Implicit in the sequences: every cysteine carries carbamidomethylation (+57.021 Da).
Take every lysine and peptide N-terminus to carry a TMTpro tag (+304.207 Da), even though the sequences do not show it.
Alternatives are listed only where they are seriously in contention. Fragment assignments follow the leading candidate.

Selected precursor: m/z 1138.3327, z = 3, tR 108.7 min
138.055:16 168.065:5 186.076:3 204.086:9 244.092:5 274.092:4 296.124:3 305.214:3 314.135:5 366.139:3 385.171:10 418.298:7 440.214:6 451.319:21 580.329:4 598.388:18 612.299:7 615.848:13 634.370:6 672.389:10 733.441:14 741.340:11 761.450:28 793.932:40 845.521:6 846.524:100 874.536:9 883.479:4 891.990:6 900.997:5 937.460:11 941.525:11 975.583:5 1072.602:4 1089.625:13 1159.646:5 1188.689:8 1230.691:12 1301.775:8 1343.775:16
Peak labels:
451.32: y1 +K
598.39: y2 +F
761.45: y3 +Y
874.54: y4 +I
975.58: y5 +T
1089.63: y6 +N
1188.69: y7 +V
1301.78: y8 +L
418.30: b1 +I
634.37: b3 +TD
733.44: b4 +V
846.52: b5 +I
1159.65: b8 +PSE
1230.69: b9 +A
1343.78: b10 +I
1072.60: y6-NH3
244.09: NE internal
296.12: PSE-H2O internal
314.14: PSE internal
385.17: PSEA internal
612.30: PSEAIN internal
305.21: cleaved tag
Assignment: ITDVIPSEAINELTVLVLVNTIYFK, 99%
Formula: C147[13C]14H264N30[15N]4O45; Theoretical neutral mass: 3411.9766 Da; Mass error: -0.1 ppm; Matched intensity: 65%; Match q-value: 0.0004; Neutral mass: 3411.976 Da; Stretches of unproven order: T2-D3, P6-E8, N11-V17

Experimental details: Sample source (organism): Homo sapiens. The protease used was trypsin. Measured on Orbitrap Exploris 480 (HCD).